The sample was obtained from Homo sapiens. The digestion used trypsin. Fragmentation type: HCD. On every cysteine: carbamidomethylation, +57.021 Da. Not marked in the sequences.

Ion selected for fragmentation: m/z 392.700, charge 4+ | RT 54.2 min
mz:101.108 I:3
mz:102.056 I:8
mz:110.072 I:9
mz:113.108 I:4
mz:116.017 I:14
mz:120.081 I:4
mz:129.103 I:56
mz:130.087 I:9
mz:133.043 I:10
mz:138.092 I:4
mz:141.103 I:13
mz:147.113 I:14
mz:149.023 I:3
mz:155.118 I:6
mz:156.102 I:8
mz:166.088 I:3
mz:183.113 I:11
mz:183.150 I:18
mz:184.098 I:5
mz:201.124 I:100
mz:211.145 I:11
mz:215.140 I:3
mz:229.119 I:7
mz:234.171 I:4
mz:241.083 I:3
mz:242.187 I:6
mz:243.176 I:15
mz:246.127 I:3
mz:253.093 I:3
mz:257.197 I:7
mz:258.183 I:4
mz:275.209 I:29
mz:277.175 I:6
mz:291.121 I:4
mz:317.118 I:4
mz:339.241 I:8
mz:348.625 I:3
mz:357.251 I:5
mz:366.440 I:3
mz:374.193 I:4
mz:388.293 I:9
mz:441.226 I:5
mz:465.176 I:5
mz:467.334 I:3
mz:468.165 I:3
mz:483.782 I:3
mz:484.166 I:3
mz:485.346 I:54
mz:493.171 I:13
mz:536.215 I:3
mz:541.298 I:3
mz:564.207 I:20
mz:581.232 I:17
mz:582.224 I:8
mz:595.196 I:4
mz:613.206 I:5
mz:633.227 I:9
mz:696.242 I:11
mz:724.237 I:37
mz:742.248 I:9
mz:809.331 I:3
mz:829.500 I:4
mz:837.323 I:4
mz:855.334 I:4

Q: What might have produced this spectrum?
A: DLEEDHACIPIKK
ID confidence: very high

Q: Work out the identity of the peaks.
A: 147.113 y1, 275.209 y2, 388.293 y3, 485.346 y4, 243.176 y4^2, 829.500 y7, 277.175 y7^3, 483.782 y8^2, 541.298 y9^2, 229.119 b2, 129.103 y1-H2O, 130.087 y1-NH3, 257.197 y2-H2O, 258.183 y2-NH3, 467.334 y4-H2O, 201.124 a2, 339.241 internal-PIK, 484.166 internal-DHAC, 101.108 imm(K), 102.056 imm(E), 110.072 imm(H), 133.043 imm(C(cam))

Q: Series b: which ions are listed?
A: b2.

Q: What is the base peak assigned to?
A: It is a2 at m/z 201.124: the first 2 residues (DL), charge 1+, minus CO.